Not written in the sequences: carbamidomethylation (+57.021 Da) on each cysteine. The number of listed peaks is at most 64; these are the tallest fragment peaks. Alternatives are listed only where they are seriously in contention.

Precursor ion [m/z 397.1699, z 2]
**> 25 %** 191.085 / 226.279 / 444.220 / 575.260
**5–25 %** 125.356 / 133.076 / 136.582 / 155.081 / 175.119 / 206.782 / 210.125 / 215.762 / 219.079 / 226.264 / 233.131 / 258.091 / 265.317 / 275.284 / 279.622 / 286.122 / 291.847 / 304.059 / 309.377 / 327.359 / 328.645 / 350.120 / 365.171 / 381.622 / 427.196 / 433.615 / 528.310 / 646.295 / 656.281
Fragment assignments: 175.119 y1 +R, 444.220 y4 +PGD, 575.260 y5 +M, 646.295 y6 +A, 219.079 b2 +M[Oxidation]A, 350.120 b3 +M, 427.196 y4-NH3, 279.622 y5-NH3++, 155.081 b2-CH4SO, 286.122 b3-CH4SO, 191.085 a2, 365.171 precursor-CH4SO++
Putative IDs: {"M[Oxidation]AMPGDR": "99%"}
Calculated monoisotopic mass: 792.3258 Da
Matched intensity: 54%
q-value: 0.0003
Protein: Elongation factor Tu, chloroplastic (tufA, P17746)
Residues whose order the peaks leave open: P4-D6

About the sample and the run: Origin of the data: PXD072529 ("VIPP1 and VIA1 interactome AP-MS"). The study covers Synechocystis sp. PCC 6803 and Chlamydomonas reinhardtii. Sample conditions: extract: co-immunoprecipitation eluate, in-gel trypsin digest. Digestion enzyme: trypsin. Fragmentation type: HCD.